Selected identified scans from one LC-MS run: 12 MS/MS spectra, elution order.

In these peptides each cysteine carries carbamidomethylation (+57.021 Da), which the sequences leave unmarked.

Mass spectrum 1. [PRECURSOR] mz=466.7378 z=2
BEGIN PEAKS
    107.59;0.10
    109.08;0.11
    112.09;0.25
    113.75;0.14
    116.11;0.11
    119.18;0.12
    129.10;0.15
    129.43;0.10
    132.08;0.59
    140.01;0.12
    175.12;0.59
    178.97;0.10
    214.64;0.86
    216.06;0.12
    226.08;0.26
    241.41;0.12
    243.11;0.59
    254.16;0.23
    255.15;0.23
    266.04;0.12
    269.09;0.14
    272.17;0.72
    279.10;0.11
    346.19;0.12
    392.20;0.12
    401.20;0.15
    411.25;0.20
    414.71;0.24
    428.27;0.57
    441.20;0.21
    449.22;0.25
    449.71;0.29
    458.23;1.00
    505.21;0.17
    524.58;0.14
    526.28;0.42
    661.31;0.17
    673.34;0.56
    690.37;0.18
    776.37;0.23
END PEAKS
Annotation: 458.23 -> p-NH3++, 272.17 -> y2, 175.12 -> y1, 243.11 -> b2, 428.27 -> y3, 673.34 -> y5-NH3, 526.28 -> y4-NH3, 226.08 -> b2-NH3, 112.09 -> imm. R-NH3, 254.16 -> y2-H2O, 255.15 -> y2-NH3, 411.25 -> y3-NH3, 690.37 -> y5, 661.31 -> b5, 505.21 -> b4, 401.20 -> y6-NH3++
Peptide matches:
- NQFDRPR: very likely
Modifications: none
Formula: C39H61N15O12
Organism: Mycobacterium tuberculosis

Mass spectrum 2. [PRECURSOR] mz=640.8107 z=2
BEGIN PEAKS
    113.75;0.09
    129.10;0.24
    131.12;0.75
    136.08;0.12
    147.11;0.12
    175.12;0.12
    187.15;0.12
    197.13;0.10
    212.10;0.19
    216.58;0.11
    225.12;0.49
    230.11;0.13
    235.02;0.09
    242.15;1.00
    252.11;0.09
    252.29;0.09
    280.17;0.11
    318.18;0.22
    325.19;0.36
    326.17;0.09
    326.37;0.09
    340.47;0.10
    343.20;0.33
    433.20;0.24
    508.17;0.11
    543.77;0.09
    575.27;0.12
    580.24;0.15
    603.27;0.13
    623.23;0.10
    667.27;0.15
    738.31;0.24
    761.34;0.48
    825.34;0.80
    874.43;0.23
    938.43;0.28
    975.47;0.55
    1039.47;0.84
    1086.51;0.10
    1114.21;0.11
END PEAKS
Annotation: 242.15 -> b2, 1039.47 -> y10, 825.34 -> y8, 975.47 -> y10-CH4SO, 225.12 -> b2-NH3, 761.34 -> y8-CH4SO, 325.19 -> b3-H2O, 343.20 -> b3, 938.43 -> y9, 433.20 -> y4, 738.31 -> y7, 129.10 -> y1-H2O, 874.43 -> y9-CH4SO, 318.18 -> y3, 212.10 -> int(QT-H2O), 580.24 -> y5, 667.27 -> y6, 230.11 -> int(QT), 603.27 -> y6-CH4SO, 147.11 -> y1, 575.27 -> y11-H2O++, 326.17 -> b3-NH3
Peptide matches:
- IQTISASM[Oxidation]DGNK: near certain
Modifications: oxidation on M8
Formula: C51H89N15O21S
Organism: Mycobacterium tuberculosis

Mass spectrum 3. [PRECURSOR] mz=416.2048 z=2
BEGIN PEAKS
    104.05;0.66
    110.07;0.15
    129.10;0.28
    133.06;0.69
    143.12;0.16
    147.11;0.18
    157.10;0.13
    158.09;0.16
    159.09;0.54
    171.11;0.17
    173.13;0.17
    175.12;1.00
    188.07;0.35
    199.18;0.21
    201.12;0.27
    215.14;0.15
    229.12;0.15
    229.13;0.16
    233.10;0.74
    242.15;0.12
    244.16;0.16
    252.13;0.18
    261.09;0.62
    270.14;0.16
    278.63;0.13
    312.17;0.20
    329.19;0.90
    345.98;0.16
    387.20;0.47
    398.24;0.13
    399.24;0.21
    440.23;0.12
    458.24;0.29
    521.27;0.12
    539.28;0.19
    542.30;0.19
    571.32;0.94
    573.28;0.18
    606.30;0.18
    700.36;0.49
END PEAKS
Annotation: 175.12 -> y1, 571.32 -> y5, 329.19 -> y3, 233.10 -> a2, 104.05 -> imm. M, 261.09 -> b2, 700.36 -> y6, 458.24 -> y4, 312.17 -> y3-NH3, 158.09 -> y1-NH3, 440.23 -> y4-H2O
Peptide matches:
- MEIEPGR: near certain
Modifications: none
Formula: C34H58N10O12S
Organism: Mycobacterium tuberculosis

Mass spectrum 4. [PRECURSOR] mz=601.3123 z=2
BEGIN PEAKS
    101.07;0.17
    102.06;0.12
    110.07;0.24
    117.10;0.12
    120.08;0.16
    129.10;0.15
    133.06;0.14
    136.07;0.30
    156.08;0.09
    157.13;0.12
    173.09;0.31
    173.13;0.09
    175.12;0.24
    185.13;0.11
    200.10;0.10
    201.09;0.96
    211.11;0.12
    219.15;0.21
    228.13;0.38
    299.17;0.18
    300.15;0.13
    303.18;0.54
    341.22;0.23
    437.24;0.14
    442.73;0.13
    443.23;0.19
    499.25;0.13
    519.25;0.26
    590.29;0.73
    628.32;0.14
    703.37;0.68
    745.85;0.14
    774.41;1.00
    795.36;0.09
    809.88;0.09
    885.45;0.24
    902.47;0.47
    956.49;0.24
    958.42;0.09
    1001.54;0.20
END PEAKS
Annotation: 774.41 -> y8, 201.09 -> b2, 590.29 -> y6, 703.37 -> y7, 303.18 -> y3, 902.47 -> y9, 228.13 -> int(VQ), 173.09 -> a2, 519.25 -> y5, 175.12 -> y1, 885.45 -> y9-NH3, 1001.54 -> y10, 299.17 -> int(VQA), 101.07 -> imm. Q, 499.25 -> b5, 300.15 -> b3, 442.73 -> y9-H2O++, 157.13 -> int(AI-CO), 102.06 -> imm. E, 185.13 -> int(AI), 200.10 -> int(QA)
Peptide matches:
- AEVQAIATDGAR: near certain
Modifications: none
Formula: C49H84N16O19
Organism: Mycobacterium tuberculosis

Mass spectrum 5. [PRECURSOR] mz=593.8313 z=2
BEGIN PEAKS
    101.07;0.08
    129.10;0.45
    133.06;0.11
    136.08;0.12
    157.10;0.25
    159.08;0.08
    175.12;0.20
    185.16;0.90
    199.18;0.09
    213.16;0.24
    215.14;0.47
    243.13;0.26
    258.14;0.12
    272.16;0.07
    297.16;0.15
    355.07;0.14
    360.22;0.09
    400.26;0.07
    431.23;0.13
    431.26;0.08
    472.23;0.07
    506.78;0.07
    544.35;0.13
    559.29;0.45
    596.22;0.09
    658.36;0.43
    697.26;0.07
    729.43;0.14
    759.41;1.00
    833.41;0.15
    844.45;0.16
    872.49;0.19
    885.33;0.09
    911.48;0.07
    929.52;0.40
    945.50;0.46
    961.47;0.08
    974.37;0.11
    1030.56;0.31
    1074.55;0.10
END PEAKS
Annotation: 759.41 -> y6, 215.14 -> int(LT), 559.29 -> y4, 129.10 -> a2, 658.36 -> y5, 929.52 -> y8, 1030.56 -> y9, 157.10 -> b2, 175.12 -> y1, 872.49 -> y7, 297.16 -> b4-H2O, 431.23 -> y3, 258.14 -> b3, 159.08 -> int(TG), 101.07 -> imm. Q, 506.78 -> y9-H2O++, 272.16 -> int(TGL)
Peptide matches:
- GVTGLTVQQQR: near certain
Modifications: none
Formula: C49H87N17O17
Organism: Mycobacterium tuberculosis

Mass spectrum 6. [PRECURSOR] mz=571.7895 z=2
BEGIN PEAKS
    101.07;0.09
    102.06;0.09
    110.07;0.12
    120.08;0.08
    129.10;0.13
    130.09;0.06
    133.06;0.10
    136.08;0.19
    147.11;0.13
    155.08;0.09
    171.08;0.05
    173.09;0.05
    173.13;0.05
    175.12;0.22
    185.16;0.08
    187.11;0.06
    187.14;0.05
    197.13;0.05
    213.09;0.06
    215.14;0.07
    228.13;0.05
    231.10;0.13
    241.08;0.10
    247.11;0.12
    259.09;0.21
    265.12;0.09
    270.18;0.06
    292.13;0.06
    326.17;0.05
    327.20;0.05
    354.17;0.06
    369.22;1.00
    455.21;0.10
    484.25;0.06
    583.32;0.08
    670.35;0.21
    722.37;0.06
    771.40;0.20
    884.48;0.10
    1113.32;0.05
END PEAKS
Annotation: 369.22 -> y3, 175.12 -> y1, 670.35 -> y6, 259.09 -> b2, 771.40 -> y7, 231.10 -> a2, 455.21 -> b4-H2O, 241.08 -> b2-H2O, 884.48 -> y8, 102.06 -> a1, 583.32 -> y5, 215.14 -> int(LT), 213.09 -> int(DP), 354.17 -> b3-H2O, 187.11 -> int(SV), 484.25 -> y4, 197.13 -> int(LT-H2O), 187.14 -> int(LT-CO)
Peptide matches:
- EELTSVDPPR: near certain
Modifications: none
Formula: C48H79N13O19
Organism: Mycobacterium tuberculosis

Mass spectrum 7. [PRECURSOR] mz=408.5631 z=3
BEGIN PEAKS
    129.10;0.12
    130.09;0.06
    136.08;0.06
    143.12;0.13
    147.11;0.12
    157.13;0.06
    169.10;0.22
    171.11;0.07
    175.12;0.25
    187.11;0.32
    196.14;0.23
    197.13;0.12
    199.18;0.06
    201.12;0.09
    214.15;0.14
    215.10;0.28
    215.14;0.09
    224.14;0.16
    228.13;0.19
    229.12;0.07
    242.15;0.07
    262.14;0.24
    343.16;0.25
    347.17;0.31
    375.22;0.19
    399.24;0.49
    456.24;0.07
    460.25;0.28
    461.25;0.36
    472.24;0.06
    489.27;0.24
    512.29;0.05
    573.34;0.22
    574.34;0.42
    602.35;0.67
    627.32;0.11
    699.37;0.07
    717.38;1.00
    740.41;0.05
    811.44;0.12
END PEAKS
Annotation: 175.12 -> y1, 811.44 -> y7, 627.32 -> y5, 215.14 -> a2, 740.41 -> y6, 512.29 -> y4
Peptide matches:
- IEAVAIDTVHR: very likely
Modifications: none
Formula: C53H90N16O17
Organism: Mycobacterium tuberculosis
Probable second peptide in the scan: VDLNLDK (2+), giving 147.11 -> y1, 215.10 -> b2, 262.14 -> y2, 375.22 -> y3, 489.27 -> y4, 602.35 -> y5, 717.38 -> y6

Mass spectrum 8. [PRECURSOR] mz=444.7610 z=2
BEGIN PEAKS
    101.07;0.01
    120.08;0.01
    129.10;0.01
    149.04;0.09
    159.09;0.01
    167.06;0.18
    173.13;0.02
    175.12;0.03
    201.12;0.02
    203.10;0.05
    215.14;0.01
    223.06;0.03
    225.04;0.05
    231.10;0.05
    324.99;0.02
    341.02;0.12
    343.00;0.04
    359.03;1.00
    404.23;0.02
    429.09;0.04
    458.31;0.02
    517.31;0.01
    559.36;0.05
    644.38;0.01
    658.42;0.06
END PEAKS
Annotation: 658.42 -> y6, 203.10 -> a2, 559.36 -> y5, 231.10 -> b2, 175.12 -> y1, 458.31 -> y4
Peptide matches:
- TEVTGLLR: very likely
Modifications: none
Formula: C38H69N11O13
Organism: Mycobacterium tuberculosis

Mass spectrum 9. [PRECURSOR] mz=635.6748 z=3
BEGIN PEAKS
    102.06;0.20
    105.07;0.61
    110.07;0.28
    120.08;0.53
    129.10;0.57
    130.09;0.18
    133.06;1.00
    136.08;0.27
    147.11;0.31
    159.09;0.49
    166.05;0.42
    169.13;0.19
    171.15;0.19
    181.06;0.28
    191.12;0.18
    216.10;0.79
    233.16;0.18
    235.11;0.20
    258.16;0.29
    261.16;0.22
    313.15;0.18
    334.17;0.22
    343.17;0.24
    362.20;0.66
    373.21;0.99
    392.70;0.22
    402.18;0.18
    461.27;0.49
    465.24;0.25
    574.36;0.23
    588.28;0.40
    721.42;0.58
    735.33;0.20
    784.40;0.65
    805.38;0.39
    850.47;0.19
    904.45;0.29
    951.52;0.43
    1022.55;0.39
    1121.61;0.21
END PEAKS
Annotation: 216.10 -> int(NT), 362.20 -> y3, 784.40 -> b7, 721.42 -> y6, 129.10 -> y1-H2O, 120.08 -> imm. F, 461.27 -> y4, 951.52 -> y8, 588.28 -> b5, 1022.55 -> y9, 147.11 -> y1, 343.17 -> b6++, 574.36 -> y5, 334.17 -> b6-H2O++, 261.16 -> y2, 392.70 -> b7++, 1121.61 -> y10, 102.06 -> imm. E, 850.47 -> y7, 313.15 -> int(PNT), 130.09 -> y1-NH3
Peptide matches:
- M[Oxidation]KPNTPVVATEFLVTNK: near certain
Modifications: oxidation on M1
Formula: C85H141N21O26S
Organism: Mycobacterium tuberculosis
Probable second peptide in the scan: HVEVPDQVVAVGDDAMVK (3+), giving 465.24 -> b4, 735.33 -> y7, 805.38 -> b7, 904.45 -> b8

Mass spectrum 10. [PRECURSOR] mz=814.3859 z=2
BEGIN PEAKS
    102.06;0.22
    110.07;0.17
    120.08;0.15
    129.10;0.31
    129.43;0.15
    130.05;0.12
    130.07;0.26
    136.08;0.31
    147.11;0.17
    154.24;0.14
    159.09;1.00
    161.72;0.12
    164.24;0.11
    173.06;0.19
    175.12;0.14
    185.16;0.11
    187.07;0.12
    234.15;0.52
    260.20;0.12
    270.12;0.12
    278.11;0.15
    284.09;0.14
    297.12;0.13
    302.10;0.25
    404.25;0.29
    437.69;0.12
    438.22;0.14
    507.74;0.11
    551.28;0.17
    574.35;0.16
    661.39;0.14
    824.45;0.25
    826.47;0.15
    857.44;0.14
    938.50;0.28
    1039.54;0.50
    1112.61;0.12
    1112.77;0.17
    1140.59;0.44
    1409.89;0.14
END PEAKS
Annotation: 159.09 -> imm. W, 234.15 -> y2, 1039.54 -> y10, 1140.59 -> y11, 129.10 -> y1-H2O, 136.08 -> imm. Y, 404.25 -> y4, 938.50 -> y9, 302.10 -> b3, 824.45 -> y8, 102.06 -> imm. E, 173.06 -> b2, 147.11 -> y1, 574.35 -> y6, 278.11 -> int(NY), 661.39 -> y7, 284.09 -> b3-H2O, 187.07 -> int(GE)
Peptide matches:
- DGEWTTNYSGIAVSK: near certain
Modifications: none
Formula: C71H106N18O26
Organism: Mycobacterium tuberculosis

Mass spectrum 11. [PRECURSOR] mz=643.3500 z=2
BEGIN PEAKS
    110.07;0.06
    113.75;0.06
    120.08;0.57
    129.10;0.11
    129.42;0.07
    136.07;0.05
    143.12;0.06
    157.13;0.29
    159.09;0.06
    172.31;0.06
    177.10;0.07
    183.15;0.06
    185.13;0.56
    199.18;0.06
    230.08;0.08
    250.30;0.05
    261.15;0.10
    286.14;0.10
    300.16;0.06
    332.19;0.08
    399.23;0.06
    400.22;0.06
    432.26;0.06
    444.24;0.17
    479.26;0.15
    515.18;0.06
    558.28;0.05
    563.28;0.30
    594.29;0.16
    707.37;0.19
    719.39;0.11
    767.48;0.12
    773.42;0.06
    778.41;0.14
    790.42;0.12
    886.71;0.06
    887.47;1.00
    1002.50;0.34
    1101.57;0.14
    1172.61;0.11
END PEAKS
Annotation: 887.47 -> y8, 185.13 -> b2, 1002.50 -> y9, 157.13 -> a2, 444.24 -> y8++, 1101.57 -> y10, 790.42 -> y7, 1172.61 -> y11, 719.39 -> y6, 286.14 -> int(AVD), 432.26 -> y4, 399.23 -> b4, 159.09 -> imm. W
Peptide matches:
- IAVDPATWLGSR: near certain
Modifications: none
Formula: C58H92N16O17
Organism: Mycobacterium tuberculosis
Probable second peptide in the scan: KGDVYPIGDGFALDFAGGK (3+), giving 261.15 -> y3, 332.19 -> y4, 400.22 -> b4, 479.26 -> y5, 563.28 -> b5, 594.29 -> y6, 707.37 -> y7, 773.42 -> b7, 778.41 -> y8

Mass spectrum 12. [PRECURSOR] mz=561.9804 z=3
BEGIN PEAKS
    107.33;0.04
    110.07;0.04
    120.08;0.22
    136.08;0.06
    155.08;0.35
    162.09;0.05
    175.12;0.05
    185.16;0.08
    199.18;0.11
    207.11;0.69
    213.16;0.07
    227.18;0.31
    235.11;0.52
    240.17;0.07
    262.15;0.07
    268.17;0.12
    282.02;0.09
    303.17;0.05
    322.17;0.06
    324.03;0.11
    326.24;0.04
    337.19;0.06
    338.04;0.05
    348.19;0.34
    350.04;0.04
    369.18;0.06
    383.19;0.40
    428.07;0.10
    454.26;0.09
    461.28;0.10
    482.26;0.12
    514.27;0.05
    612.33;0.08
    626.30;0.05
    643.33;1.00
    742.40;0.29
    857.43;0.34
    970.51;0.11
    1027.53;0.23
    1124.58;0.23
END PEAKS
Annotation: 643.33 -> y5, 207.11 -> a2, 235.11 -> b2, 383.19 -> int(PGID), 155.08 -> int(PG), 348.19 -> b3, 857.43 -> y7, 227.18 -> int(IL), 742.40 -> y6, 1027.53 -> y9, 1124.58 -> y10, 120.08 -> imm. F, 482.26 -> int(PGIDV), 268.17 -> int(PGI), 970.51 -> y8, 199.18 -> int(IL-CO), 461.28 -> b4, 185.16 -> int(LV-CO), 612.33 -> y11++, 262.15 -> y2, 213.16 -> int(LV), 322.17 -> y5++, 626.30 -> y5-NH3, 514.27 -> y9++, 175.12 -> y1, 110.07 -> imm. H, 326.24 -> int(ILV)
Peptide matches:
- SFILVPGIDVPFHSR: near certain
Modifications: none
Formula: C80H122N20O20
Organism: Mycobacterium tuberculosis

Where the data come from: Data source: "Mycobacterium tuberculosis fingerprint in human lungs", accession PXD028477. Species in the dataset: Homo sapiens and Mycobacterium tuberculosis H37Rv. Experimental condition: material: exhaled breath condensate; extract: total protein, trypsin digest. The sample was digested using trypsin. Note that the instrument was Q Exactive HF-X.